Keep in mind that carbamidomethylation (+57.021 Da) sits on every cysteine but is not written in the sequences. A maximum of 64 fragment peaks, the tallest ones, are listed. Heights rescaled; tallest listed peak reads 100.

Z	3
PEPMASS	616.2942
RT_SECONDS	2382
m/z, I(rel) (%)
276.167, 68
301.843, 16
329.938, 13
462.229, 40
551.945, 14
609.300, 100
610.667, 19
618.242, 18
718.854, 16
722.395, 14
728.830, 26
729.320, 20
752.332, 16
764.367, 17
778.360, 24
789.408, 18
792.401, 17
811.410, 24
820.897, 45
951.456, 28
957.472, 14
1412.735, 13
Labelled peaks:
- 276.17: y(2)
- 462.23: y(4)
- 609.30: y(5)
- 951.46: y(8)
Best hit: AGSDGTFFLDNLFADTR
Probability correct: 90%
Alternatives: n/a
Modified residues: none
Elemental formula: C82H119N21O28
Monoisotopic mass: 1845.8533 Da
Precursor error: +4.0 ppm
Explained intensity: 41%
Backbone bonds with an ion: 4 of 16
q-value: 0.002
Protein: DUF1444 domain-containing protein (MXAN_7048, Q1CWR2)
Species: Myxococcus xanthus
Measured neutral mass: 1845.861 Da

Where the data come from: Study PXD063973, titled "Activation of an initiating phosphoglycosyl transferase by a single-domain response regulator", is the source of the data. The biological material was derived from Myxococcus xanthus DK 1622. Conditions of this sample: strain: DK1622 background; material: cells. enzyme=trypsin. Data were collected with HCD fragmentation on Orbitrap Exploris 480.